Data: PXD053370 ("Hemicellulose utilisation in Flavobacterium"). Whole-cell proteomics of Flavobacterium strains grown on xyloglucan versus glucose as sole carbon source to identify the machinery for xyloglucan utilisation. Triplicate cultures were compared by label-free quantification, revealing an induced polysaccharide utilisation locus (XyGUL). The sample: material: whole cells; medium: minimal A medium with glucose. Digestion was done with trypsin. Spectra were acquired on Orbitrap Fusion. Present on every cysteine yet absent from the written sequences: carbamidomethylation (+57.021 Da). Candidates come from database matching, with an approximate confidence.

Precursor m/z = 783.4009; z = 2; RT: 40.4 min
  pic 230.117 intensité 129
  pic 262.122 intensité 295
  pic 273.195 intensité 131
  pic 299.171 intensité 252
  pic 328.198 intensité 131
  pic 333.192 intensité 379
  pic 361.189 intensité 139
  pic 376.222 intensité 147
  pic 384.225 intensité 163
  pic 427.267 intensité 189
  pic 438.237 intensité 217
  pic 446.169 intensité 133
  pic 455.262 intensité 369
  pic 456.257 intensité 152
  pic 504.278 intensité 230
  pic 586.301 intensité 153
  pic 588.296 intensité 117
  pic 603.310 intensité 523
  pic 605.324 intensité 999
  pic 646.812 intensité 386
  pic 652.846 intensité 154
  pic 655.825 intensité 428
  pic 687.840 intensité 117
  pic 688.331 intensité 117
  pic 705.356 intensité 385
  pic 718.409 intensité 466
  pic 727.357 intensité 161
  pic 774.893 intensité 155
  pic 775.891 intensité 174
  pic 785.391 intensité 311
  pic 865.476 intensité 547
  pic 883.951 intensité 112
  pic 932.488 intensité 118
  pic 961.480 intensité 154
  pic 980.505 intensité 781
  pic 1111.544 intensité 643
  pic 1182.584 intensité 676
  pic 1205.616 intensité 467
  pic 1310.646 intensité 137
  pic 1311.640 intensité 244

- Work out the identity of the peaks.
  299.171 internal VQA, 376.222 y3, 384.225 b4, 427.267 a5, 438.237 b5-NH3, 446.169 internal QAMD, 455.262 b5, 504.278 y4, 586.301 b6, 588.296 y5-NH3, 605.324 y5, 646.812 y11-H2O^2, 655.825 y11^2, 705.356 y12^2, 718.409 y6, 774.893 precursor-NH3^2, 865.476 y7, 961.480 b9, 980.505 y8, 1111.544 y9, 1182.584 y10, 1310.646 y11

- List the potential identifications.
  GVVQAMDFLTQQTK, 99%

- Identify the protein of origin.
  Glutamate synthase [NADPH] small chain (gltB_2, A0AAC9CZ13, Flavobacterium anhuiense), residues 252 to 265; number of other genes with the same peptide: 2.

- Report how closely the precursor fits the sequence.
  Compared with the calculated m/z (783.4032), the error amounts to -3.0 ppm.